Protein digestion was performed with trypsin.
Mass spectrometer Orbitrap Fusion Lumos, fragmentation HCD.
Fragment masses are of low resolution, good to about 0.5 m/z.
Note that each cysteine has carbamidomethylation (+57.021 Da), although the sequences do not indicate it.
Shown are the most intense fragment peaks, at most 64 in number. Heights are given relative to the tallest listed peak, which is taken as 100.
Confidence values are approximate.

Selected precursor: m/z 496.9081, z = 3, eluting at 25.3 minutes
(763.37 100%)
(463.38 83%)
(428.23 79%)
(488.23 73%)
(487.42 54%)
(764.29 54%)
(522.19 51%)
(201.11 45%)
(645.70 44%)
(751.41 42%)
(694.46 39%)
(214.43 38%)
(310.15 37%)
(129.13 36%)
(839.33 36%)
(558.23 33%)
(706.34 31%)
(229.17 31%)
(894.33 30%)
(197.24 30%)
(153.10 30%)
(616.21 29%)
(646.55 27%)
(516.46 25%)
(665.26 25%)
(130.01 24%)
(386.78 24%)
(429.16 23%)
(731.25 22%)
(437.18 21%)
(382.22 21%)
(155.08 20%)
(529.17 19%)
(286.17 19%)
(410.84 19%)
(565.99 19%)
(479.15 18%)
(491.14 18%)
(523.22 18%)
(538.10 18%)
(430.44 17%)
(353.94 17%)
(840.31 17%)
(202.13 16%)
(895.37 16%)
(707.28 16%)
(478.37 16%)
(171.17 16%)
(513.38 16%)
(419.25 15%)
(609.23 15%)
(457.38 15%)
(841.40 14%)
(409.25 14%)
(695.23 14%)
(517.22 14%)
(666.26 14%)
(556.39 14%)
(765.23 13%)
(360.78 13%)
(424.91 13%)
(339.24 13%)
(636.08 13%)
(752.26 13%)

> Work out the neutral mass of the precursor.
Applying (m/z − 1.00728) × 3 yields 1487.702 Da.

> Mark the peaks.
428.23: y4
529.17: y5
616.21: y6
731.25: y7
430.44: y8++
488.23: y9++
516.46: y10++
565.99: y11++
645.70: y12++
694.46: y13++
463.38: y13+++
437.18: b8++
171.17: a2
491.14: precursor-H2O+++
429.16: y4 M+1

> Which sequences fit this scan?
  TPCVGDKDSTPGVR - 99%

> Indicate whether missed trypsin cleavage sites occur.
Missed cleavages: 1; C-terminal to K7.

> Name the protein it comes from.
Aggrecan core protein (ACAN, Q29011), residues 552 to 565; it is shared, with other genes numbering 30.